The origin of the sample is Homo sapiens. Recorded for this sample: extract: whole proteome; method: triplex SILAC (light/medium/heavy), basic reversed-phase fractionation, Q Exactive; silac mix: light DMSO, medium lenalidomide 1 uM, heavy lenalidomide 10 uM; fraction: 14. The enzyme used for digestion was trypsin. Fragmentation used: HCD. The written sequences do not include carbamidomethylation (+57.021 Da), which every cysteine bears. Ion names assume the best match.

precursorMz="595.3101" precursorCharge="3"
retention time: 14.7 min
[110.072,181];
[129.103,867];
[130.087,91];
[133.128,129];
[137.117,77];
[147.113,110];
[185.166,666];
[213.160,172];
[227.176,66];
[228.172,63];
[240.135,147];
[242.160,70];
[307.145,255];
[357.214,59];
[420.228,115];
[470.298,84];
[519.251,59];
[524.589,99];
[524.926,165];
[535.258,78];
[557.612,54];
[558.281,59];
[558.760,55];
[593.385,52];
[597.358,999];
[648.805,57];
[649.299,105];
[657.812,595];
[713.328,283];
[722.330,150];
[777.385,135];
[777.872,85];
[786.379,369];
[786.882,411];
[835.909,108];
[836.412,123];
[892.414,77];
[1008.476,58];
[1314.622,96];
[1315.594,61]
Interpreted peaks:
mz,ion
147.11,y_1+ +K
307.15,y_2+ +C
420.23,y_3+ +I
535.26,y_4+ +D
777.39,y_6+ +NK
892.41,y_7+ +D
558.76,y_9++ +SH
1314.62,y_11+ +PT
657.81,y_11++
722.33,y_12++ +E
786.38,y_13++ +K
524.59,y_13+++
835.91,y_14++ +V
557.61,y_14+++
213.16,b_2+ +IV
470.30,b_4+ +KE
129.10,y_1-H2O+
130.09,y_1-NH3+
648.81,y_11-H2O++
649.30,y_11-NH3++
713.33,y_12-H2O++
777.87,y_13-NH3++
185.17,a_2+
228.17,internal VK
357.21,internal VKE
110.07,immonium H
524.93,y_13+++ isotope
786.88,y_13++ isotope
836.41,y_14++ isotope
Peptide: IVKEPTSHDNKDICK
P(correct): 0.99
Other candidates: nothing close
Mods: only the fixed ones; Molecular formula: C75H126N22O26S; Theoretical neutral mass: 1782.8934 Da; Error: +8.4 ppm; Explained intensity: 76%; Source protein: E3 SUMO-protein ligase RanBP2 (RANBP2, P49792)